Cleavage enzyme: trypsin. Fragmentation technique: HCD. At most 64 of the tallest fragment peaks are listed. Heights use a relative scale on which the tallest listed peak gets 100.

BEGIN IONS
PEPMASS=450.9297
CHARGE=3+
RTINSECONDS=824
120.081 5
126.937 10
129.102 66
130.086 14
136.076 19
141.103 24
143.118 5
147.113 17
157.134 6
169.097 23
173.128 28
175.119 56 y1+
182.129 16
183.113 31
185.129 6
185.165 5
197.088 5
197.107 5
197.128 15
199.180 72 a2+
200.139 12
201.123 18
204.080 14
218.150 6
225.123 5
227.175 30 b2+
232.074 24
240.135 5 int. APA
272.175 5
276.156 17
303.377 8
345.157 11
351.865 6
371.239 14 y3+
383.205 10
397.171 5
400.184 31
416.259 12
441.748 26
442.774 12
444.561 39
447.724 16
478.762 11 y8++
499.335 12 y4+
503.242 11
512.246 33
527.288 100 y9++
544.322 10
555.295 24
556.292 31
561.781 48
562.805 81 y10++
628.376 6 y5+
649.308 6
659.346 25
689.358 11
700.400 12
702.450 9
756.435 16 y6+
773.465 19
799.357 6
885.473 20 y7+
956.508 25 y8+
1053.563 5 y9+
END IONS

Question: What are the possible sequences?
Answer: IIAPAEQEKPVR (confident, 99%)